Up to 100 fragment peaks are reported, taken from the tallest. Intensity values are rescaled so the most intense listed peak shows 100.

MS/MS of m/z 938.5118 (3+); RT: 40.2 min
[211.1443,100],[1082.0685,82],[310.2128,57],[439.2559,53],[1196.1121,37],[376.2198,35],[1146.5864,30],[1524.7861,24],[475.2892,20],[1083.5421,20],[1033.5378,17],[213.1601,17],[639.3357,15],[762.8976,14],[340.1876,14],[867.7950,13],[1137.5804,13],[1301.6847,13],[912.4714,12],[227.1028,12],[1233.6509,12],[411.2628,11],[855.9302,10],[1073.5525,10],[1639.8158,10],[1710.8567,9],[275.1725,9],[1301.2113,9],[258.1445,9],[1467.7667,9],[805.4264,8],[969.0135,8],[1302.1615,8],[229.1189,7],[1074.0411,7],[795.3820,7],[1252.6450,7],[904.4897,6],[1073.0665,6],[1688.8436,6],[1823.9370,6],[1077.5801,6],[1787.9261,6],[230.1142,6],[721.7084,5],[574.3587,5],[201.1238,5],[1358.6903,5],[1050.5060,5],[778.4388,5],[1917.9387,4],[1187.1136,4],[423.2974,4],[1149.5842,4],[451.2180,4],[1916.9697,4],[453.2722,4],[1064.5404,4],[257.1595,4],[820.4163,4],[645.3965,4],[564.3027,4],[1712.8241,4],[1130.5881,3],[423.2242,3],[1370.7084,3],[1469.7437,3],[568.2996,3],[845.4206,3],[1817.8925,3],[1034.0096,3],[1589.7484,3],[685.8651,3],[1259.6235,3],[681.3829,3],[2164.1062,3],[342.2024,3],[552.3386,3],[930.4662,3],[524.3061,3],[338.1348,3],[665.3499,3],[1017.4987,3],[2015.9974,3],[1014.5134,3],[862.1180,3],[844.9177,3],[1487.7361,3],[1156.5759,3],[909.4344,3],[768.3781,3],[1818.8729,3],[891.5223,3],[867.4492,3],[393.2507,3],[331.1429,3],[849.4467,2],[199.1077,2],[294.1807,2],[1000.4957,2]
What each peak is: 199.1077 (int. EP-CO), 201.1238 (int. SI), 211.1443 (int. PI), 213.1601 (b2), 227.1028 (int. EP), 229.1189 (int. VE), 230.1142 (int. TQ), 257.1595 (y2-H2O), 258.1445 (y2-NH3), 275.1725 (y2), 310.2128 (b3), 331.1429 (int. VC(cam)A), 340.1876 (int. PEI), 342.2024 (int. IVE), 376.2198 (y3), 423.2974 (b4), 439.2559 (int. PIVE), 453.2722 (int. PEIL), 475.2892 (y4), 524.3061 (int. PEILA), 574.3587 (y5), 639.3357 (int. PEILAD), 645.3965 (y6), 665.3499 (int. PIVEPE), 685.8651 (y12^2), 762.8976 (y14^2), 805.4264 (y7), 820.4163 (y15^2), 855.9302 (y16^2), 867.7950 (y24^3), 904.4897 (y8), 912.4714 (y17^2), 969.0135 (y18^2), 1033.5378 (y9), 1073.0665 (y20-H2O^2), 1073.5525 (y20-NH3^2), 1082.0685 (y20^2), 1137.5804 (y21-H2O^2), 1146.5864 (y21^2), 1187.1136 (y22-H2O^2), 1196.1121 (y22^2), 1233.6509 (y11), 1370.7084 (y12), 1467.7667 (y13), 1524.7861 (y14), 1639.8158 (y15), 1710.8567 (y16), 1823.9370 (y17)
Best match: LVPIVEPEILADGPHSIEVC(cam)AVVTQK - very high
PTMs: carbamidomethylation on C20
Chemical formula: C126H209N31O39S
Theoretical neutral mass: 2812.5045 Da
Precursor mass error: +3.2 ppm
Share of listed intensity explained: 76%
Cleavages seen: 21 of 25
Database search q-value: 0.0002
Precursor neutral mass: 2812.514 Da

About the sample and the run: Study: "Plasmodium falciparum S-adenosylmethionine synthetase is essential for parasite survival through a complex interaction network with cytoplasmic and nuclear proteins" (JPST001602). Experimental condition: organism: Plasmodium falciparum; strain: NF54; extract: streptavidin pull-down of biotinylated proteins; method: nanoLC-MS/MS Orbitrap Exploris 480 DDA positive mode. Proteolytic enzyme: trypsin. Peptides were fragmented with HCD.